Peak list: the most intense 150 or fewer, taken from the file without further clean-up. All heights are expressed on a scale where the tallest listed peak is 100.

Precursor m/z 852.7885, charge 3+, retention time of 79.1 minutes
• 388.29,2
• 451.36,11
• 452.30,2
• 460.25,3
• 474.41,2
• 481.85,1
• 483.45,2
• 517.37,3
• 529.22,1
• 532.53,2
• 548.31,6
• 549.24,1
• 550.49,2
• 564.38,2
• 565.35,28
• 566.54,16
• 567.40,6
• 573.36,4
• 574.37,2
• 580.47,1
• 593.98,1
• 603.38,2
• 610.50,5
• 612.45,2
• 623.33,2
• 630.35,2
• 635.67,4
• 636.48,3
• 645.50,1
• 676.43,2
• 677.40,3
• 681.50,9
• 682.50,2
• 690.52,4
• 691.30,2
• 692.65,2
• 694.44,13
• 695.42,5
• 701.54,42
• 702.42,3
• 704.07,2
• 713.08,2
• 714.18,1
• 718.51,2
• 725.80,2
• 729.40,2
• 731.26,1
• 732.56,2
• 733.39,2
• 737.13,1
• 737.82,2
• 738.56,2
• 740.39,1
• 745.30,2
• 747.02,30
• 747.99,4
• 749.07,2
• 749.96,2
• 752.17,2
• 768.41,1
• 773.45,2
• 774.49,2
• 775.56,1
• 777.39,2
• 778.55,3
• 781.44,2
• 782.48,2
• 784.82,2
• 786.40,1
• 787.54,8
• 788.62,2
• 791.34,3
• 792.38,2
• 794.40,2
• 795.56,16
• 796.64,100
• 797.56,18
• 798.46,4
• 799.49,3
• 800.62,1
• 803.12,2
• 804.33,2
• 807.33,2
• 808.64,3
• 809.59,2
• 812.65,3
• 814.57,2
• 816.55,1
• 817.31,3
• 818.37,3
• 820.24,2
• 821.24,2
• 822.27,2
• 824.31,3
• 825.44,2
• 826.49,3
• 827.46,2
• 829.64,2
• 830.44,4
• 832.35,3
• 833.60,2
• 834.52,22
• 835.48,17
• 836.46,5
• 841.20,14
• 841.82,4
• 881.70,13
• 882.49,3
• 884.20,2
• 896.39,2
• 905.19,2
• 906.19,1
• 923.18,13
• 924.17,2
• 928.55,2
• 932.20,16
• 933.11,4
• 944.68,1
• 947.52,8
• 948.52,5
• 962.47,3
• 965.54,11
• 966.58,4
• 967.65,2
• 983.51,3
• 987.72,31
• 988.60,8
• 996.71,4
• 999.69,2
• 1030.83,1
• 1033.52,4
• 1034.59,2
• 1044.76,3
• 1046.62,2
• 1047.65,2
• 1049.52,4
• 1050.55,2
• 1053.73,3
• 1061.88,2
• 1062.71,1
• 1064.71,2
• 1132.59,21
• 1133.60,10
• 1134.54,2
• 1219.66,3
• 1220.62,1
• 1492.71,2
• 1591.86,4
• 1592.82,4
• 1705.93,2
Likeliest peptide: [+304.2071]-NLADEDAVSC[+57.0215]LVLGTENK[+304.2071] - 99%
Modified residues: a TMTpro tag on the N-terminus, carbamidomethylation on C10 and a TMTpro tag on K18
Chemical formula: C96[13C]14H184N24[15N]4O38S
Precursor error: +1.5 ppm
Share of listed intensity explained: 58%
Bonds covered: 11 of 17
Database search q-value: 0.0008
Source protein: BBSome complex member BBS1 (BBS1, Q8NFJ9)
Observed mass: 2555.344 Da
Residues whose order the peaks leave open: N1-D4, E5-D6, C10-L11, L13-G14
Identified fragments:
ion	m/z
b12 2+	796.64
b4-NH3	701.54
b16-H2O 2+	987.72
b11 2+	747.02
y2	565.35
y5-H2O	834.52
b8	1132.59
y4	795.56
b15 2+	932.20
b14 2+	881.70
y3	694.44
b15-H2O 2+	923.18
y1	451.36
y6	965.54
b8 13C	1133.60
b10-H2O 2+	681.50
y6-H2O	947.52
y2-NH3	548.31
y3 13C	695.42
b7	1033.52
b12	1591.86
b5-NH3	830.44
b12 13C	1592.82
y6 13C	966.58
b4-NH3 13C	702.42
b9	1219.66
y3-NH3	677.40
b6	962.47
y10 2+	713.08
b4	718.51
y1 13C	452.30
b7 13C	1034.59
b9 13C	1220.62
y2-NH3 13C	549.24

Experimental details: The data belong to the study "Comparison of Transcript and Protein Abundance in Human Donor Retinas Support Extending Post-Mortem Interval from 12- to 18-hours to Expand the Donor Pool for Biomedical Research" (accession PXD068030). The analysed material came from Homo sapiens. Recorded for this sample: material: retina (macular punch inferior to fovea); mixed in multiplex: post-mortem interval 12 h and 18 h, 7 donors; fraction: high pH fraction 24% acetonitrile. Protease for the digest: trypsin. Measured on Orbitrap Eclipse (CID). MS2 resolution: low (0.5 m/z tolerance).